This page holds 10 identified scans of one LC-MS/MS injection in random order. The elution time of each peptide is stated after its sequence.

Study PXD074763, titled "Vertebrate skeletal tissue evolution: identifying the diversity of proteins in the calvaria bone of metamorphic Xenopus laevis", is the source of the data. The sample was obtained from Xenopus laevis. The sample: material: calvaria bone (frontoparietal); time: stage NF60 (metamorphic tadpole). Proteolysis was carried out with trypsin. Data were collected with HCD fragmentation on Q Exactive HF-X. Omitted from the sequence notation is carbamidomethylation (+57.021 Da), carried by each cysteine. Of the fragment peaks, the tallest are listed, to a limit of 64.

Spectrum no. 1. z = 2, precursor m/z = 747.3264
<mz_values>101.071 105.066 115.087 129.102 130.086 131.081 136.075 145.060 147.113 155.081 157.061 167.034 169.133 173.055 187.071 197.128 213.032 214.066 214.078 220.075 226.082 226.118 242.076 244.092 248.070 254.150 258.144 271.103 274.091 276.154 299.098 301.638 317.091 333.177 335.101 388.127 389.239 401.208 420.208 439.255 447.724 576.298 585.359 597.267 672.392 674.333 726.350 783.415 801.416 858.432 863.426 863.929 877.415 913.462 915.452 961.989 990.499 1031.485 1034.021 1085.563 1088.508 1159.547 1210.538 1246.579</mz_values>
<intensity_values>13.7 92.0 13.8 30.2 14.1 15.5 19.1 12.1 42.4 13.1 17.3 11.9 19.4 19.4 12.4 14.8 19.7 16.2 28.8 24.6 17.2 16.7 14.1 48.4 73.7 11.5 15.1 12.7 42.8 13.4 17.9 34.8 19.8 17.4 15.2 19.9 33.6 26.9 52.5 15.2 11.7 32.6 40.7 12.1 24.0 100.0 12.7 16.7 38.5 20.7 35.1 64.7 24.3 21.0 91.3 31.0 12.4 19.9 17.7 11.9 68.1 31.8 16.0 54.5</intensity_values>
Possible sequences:
#1 SCSAGDDESPVLEK	0.99
Ion assignments:
y1-H2O 129.10
y1-NH3 130.09
y1 147.11
a2 220.08
int(AGD) 244.09
b2 248.07
y2-H2O 258.14
y2 276.15
b3-H2O 317.09
b3 335.10
b4-H2O 388.13
y3 389.24
int(PVLE) 439.26
y5 585.36
y6 672.39
y9 1031.49
y10 1088.51
y11 1159.55
y12 1246.58
Elution time: 19.4 minutes

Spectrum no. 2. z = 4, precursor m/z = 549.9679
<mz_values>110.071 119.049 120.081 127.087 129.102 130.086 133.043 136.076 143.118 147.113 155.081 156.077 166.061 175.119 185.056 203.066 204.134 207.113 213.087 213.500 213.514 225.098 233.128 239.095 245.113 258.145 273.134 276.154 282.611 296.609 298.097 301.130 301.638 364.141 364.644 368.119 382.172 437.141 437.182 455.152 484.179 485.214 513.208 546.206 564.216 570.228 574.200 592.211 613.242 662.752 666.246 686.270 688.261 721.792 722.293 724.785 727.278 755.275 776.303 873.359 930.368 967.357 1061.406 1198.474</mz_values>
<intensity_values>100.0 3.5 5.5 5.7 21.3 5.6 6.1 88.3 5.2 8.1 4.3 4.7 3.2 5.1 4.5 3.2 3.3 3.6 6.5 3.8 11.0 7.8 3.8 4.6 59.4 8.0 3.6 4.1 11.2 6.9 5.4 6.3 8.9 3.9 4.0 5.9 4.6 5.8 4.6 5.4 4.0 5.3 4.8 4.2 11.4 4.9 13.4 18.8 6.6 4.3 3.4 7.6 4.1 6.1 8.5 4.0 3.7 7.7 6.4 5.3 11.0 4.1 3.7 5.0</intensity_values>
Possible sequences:
#1 DDHSHYPDYHGPYACHPE	0.99
Ion assignments:
imm(H) 110.07
int(GP-CO) 127.09
imm(C(cam)) 133.04
imm(Y) 136.08
int(GP) 155.08
a2 203.07
int(PD) 213.09
int(HS) 225.10
y2 245.11
int(HY-CO) 273.13
b5(2+) 296.61
int(CH) 298.10
int(HY) 301.13
b3 368.12
y3 382.17
b4-H2O 437.14
y7(2+) 437.18
b4 455.15
b8(2+) 484.18
int(SHYP) 485.21
int(HYPD) 513.21
a5 564.22
int(PDYHG) 570.23
b5-H2O 574.20
b5 592.21
y5 613.24
b11(2+) 662.75
y12(2+) 721.79
y12(2+) iso1 722.29
a6 727.28
b6 755.28
y6 776.30
y7 873.36
y8 930.37
b8 967.36
Elution time: 20.7 minutes

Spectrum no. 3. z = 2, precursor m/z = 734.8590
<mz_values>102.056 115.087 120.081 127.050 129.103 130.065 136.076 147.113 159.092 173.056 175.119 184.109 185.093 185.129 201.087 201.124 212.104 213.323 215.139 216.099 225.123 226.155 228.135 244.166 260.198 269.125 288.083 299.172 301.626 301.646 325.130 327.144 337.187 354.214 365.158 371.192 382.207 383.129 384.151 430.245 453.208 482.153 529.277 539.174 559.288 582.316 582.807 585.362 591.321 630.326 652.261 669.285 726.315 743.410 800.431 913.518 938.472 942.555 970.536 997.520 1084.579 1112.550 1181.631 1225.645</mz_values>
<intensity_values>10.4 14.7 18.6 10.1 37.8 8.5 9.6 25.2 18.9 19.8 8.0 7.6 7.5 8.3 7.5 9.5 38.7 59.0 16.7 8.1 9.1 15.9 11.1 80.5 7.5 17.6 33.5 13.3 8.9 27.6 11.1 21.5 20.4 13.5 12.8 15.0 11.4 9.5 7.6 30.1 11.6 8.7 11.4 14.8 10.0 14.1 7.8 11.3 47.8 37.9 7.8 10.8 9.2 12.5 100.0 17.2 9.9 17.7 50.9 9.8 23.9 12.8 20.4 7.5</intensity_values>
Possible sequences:
#1 N(deam)GDPNGLGLAEWPK	0.95
Ion assignments:
imm(E) 102.06
y1-H2O 129.10
y1 147.11
imm(W) 159.09
b2 173.06
int(PN-CO) 184.11
int(LA) 185.13
int(AE) 201.09
int(PN) 212.10
y2-H2O 226.16
int(GLG) 228.14
y2 244.17
int(PNG) 269.13
b3 288.08
int(GLAE) 371.19
int(PNGL) 382.21
int(GDPN) 384.15
y3 430.25
b5-NH3 482.15
b6-NH3 539.17
y4 559.29
y11-H2O(2+) 582.32
y11-NH3(2+) 582.81
y11(2+) 591.32
y5 630.33
b7-NH3 652.26
b7 669.29
y6 743.41
y7 800.43
y8 913.52
y9 970.54
y10 1084.58
y11 1181.63
Elution time: 50.1 minutes

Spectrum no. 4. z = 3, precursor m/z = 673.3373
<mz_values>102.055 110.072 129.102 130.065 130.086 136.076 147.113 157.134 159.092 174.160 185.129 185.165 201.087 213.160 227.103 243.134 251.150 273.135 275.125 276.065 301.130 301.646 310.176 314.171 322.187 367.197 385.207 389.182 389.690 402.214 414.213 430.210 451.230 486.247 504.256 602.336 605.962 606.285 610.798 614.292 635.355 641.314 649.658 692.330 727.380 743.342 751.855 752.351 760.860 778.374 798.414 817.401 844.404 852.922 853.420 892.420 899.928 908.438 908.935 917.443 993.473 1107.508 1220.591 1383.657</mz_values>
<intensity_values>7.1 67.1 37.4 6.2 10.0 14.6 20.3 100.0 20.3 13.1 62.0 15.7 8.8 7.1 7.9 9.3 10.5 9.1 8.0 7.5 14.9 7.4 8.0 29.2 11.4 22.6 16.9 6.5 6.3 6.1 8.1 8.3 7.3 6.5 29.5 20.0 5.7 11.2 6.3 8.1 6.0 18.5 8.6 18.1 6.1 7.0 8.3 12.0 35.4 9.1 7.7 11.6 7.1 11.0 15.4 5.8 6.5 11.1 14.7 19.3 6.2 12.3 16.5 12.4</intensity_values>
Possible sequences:
#1 ALEALHYINTNHHHGYK	0.99
Ion assignments:
imm(E) 102.06
imm(H) 110.07
y1-H2O 129.10
y1-NH3 130.09
imm(Y) 136.08
y1 147.11
a2 157.13
b2 185.13
int(EA) 201.09
int(LE) 243.13
int(LH) 251.15
int(HY-CO) 273.14
int(HH) 275.13
int(HY) 301.13
y2 310.18
b3 314.17
int(ALH) 322.19
y3 367.20
b4 385.21
y6(2+) 389.69
int(LHY) 414.21
int(EALH) 451.23
y4-H2O 486.25
y4 504.26
y10(2+) 610.80
b6 635.36
y5 641.31
y16(3+) 649.66
y11(2+) 692.33
y12-H2O(2+) 751.86
y12-NH3(2+) 752.35
y12(2+) 760.86
y6 778.37
b7 798.41
y13(2+) 817.40
y14-NH3(2+) 844.40
y14(2+) 852.92
y14(2+) iso1 853.42
y7 892.42
y15-H2O(2+) 908.44
y15-NH3(2+) 908.94
y15(2+) 917.44
y8 993.47
y9 1107.51
y10 1220.59
y11 1383.66
Elution time: 37.3 minutes

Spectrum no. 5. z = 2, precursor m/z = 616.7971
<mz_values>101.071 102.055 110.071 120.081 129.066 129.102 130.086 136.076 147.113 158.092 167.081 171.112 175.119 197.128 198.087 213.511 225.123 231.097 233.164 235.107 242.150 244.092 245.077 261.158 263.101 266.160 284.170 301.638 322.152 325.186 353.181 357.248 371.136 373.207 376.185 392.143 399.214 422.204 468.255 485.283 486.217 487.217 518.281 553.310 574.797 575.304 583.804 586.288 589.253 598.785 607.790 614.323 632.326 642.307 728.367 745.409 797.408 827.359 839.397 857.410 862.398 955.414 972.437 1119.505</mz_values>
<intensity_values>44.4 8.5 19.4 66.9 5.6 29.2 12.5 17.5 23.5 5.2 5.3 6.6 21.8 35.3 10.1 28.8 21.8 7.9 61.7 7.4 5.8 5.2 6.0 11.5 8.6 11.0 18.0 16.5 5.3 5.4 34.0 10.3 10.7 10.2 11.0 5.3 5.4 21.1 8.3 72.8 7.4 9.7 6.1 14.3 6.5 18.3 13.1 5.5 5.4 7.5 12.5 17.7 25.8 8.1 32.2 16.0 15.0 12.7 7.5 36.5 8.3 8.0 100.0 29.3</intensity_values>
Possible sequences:
#1 IFDENEPNVR	0.99
Ion assignments:
imm(E) 102.06
imm(F) 120.08
y1-NH3 158.09
y1 175.12
a2 233.16
int(FD-CO) 235.11
int(EN) 244.09
int(DE) 245.08
b2 261.16
int(FD) 263.10
b3 376.19
int(FDE) 392.14
y4-NH3 468.26
y4 485.28
b4-H2O 487.22
parent-H2O(2+) 607.79
y5 614.32
y6 728.37
b7-H2O 827.36
y7-H2O 839.40
y7 857.41
y8-NH3 955.41
y8 972.44
y9 1119.51
Elution time: 24.7 minutes

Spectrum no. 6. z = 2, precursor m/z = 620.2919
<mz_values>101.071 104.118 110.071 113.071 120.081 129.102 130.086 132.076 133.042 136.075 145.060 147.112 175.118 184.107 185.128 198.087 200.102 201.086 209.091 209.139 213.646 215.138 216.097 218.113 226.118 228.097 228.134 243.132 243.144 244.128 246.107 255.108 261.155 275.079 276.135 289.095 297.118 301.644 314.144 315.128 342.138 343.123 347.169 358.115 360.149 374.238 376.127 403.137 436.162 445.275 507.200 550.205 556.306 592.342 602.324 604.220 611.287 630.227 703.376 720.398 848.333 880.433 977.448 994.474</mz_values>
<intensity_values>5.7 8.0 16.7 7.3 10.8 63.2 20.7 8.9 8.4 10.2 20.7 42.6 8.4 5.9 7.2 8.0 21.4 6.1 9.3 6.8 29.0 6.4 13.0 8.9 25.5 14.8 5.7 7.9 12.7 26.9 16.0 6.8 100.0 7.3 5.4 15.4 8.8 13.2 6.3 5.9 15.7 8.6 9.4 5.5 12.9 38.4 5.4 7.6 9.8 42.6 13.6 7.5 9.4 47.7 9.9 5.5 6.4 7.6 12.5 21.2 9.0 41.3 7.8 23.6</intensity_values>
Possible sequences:
#1 SGTNCQFAINK	0.99
Ion assignments:
imm(Q) 101.07
imm(F) 120.08
y1-H2O 129.10
y1-NH3 130.09
imm(C(cam)) 133.04
b2 145.06
y1 147.11
int(AI) 185.13
int(TN-H2O) 198.09
int(TN) 216.10
a3 218.11
b3-H2O 228.10
int(IN) 228.13
y2-H2O 243.14
y2-NH3 244.13
b3 246.11
y2 261.16
int(NC) 275.08
int(QF) 276.14
int(CQ) 289.10
b4-H2O 342.14
b4-NH3 343.12
int(QFA) 347.17
int(TNC-H2O) 358.12
b4 360.15
y3 374.24
int(TNC) 376.13
int(NCQ) 403.14
int(CQF) 436.16
y4 445.28
int(CQFA) 507.20
int(NCQF) 550.21
y5 592.34
parent-H2O(2+) 611.29
b6-H2O 630.23
y6-NH3 703.38
y6 720.40
b8-H2O 848.33
y7 880.43
y8-NH3 977.45
y8 994.47
Elution time: 19.8 minutes

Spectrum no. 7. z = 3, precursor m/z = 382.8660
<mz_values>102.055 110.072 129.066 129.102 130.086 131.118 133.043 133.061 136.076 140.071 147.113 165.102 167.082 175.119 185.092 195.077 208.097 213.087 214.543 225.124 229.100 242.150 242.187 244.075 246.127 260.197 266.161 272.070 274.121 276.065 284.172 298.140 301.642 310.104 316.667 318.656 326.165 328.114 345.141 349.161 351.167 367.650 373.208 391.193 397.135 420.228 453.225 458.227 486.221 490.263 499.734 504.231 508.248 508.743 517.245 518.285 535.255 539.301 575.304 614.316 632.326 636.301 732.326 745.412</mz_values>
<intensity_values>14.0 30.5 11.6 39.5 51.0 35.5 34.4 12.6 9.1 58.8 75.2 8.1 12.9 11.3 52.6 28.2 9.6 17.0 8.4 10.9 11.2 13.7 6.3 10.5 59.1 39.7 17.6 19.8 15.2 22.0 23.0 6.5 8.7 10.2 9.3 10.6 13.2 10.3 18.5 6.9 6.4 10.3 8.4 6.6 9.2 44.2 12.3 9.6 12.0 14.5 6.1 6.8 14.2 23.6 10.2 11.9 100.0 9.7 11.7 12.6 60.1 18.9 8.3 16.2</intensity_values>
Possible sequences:
#1 LQCLGGPHHK	0.99
Ion assignments:
imm(H) 110.07
y1-H2O 129.10
y1-NH3 130.09
imm(C(cam)) 133.04
y1 147.11
b2-NH3 225.12
b2 242.15
y2-H2O 266.16
y2 284.17
y6(2+) 316.67
int(GGPH) 349.16
y7(2+) 373.21
y8(2+) 453.23
y9-NH3(2+) 508.74
y4 518.29
y5 575.30
y6 632.33
y7 745.41
Elution time: 12.4 minutes

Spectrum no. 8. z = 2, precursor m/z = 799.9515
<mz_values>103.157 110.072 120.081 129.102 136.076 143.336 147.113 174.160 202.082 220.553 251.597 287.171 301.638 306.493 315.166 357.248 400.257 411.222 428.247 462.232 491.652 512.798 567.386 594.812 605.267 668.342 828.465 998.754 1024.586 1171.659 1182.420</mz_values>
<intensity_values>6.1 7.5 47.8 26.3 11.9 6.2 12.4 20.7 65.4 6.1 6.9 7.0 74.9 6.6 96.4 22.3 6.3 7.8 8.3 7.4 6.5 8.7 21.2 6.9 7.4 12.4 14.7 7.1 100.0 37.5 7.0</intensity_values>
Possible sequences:
#1 SNLLFPVCTPLPLK	0.99
Ion assignments:
imm(F) 120.08
y1-H2O 129.10
y1 147.11
b2 202.08
a3 287.17
b3 315.17
y3 357.25
a4 400.26
b4-NH3 411.22
b4 428.25
y9(2+) 512.80
y5 567.39
int(PVCTPL) 668.34
y7 828.47
y9 1024.59
y10 1171.66
Elution time: 55.6 minutes

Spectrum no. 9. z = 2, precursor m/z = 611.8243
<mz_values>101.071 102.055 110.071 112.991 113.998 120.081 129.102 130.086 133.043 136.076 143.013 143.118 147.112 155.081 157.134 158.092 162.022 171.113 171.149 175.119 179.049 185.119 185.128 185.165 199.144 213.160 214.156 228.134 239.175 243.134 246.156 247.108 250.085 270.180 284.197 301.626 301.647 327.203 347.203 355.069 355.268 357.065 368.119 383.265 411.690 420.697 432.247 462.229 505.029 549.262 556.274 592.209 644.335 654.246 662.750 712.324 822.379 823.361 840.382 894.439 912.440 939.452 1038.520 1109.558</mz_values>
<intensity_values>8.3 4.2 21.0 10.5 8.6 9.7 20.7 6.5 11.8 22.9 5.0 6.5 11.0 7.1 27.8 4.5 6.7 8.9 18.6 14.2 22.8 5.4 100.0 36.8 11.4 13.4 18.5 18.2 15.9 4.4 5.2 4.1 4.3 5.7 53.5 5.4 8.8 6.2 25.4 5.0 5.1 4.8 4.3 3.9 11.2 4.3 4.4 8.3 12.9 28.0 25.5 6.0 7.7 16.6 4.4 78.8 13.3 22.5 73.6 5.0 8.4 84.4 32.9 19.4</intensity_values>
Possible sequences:
#1 IAVVQYSDTAR	0.99
Ion assignments:
imm(Q) 101.07
imm(Y) 136.08
int(AV-CO) 143.12
a2 157.13
y1-NH3 158.09
int(AV) 171.11
int(VV-CO) 171.15
y1 175.12
b2 185.13
int(VV) 199.14
int(VQ) 228.13
y2 246.16
int(AVV) 270.18
b3 284.20
int(VVQ) 327.20
y3 347.20
a4 355.27
b4 383.27
y7-H2O(2+) 411.69
y7(2+) 420.70
y4 462.23
y5 549.26
y6 712.32
y7-H2O 822.38
y7-NH3 823.36
y7 840.38
y8 939.45
y9 1038.52
y10 1109.56
Elution time: 24.1 minutes

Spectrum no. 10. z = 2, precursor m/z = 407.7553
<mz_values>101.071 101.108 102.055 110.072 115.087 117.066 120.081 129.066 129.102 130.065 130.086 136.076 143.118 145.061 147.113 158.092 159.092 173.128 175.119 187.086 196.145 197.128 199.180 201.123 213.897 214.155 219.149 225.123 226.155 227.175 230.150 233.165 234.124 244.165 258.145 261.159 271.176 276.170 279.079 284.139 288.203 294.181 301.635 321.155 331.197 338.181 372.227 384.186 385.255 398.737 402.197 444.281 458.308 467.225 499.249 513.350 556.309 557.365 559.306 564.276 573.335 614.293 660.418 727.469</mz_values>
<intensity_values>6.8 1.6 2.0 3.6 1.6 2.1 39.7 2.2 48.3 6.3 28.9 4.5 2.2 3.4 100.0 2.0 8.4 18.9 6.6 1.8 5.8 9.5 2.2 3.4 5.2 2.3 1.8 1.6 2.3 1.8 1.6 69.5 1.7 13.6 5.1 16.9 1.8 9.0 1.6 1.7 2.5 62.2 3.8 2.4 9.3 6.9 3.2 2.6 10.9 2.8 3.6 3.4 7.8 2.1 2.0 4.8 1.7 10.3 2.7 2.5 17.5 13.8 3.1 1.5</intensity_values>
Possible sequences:
#1 SGILISPK	0.99
Ion assignments:
imm(K) 101.11
a2 117.07
y1-H2O 129.10
y1-NH3 130.09
b2 145.06
y1 147.11
y2-H2O 226.16
a3 230.15
y2 244.17
b3 258.15
y3 331.20
y4 444.28
y5 557.37
y7 727.47
Elution time: 23.0 minutes